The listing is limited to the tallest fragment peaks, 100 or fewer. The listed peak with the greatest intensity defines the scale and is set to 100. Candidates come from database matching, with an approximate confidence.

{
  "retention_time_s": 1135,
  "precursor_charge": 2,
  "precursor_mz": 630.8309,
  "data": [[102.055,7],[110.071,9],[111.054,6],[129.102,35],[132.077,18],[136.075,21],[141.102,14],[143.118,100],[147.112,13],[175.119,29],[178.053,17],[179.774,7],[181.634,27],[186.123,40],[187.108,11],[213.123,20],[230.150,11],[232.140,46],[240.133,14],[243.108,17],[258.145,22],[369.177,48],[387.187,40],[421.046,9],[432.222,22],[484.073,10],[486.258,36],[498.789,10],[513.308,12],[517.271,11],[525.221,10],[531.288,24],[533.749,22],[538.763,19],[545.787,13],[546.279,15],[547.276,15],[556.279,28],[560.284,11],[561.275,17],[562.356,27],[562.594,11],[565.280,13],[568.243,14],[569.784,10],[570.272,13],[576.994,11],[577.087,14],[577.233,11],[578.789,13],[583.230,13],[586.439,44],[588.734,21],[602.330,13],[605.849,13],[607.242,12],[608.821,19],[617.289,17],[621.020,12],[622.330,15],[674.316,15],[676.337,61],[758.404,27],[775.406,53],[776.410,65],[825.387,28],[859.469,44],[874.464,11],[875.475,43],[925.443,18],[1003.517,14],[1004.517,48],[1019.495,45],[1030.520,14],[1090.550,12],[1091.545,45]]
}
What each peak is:
  143.12 a1
  676.34 y7
  775.41 y8
  369.18 b3-H2O
  232.14 y2
  387.19 b3
  486.26 b4
  175.12 y1
  258.15 b2
  1003.52 y10
  240.13 b2-H2O
  1090.55 y11
  230.15 a2
  102.06 immonium E
ID: (+57.02)-LSEVVGSGKDGR
Confidence: 85%
Share of listed intensity explained: 29%
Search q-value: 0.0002
Measured neutral mass: 1259.647 Da
Residues the ladder does not order: G6-D10

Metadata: Taxonomy: Mus musculus. Conditions of this sample: material: keratinocytes; genotype: Cre-inducible TurboID-MAP3K1 transgenic. The digesting enzyme was trypsin. Instrument: Orbitrap Eclipse, HCD.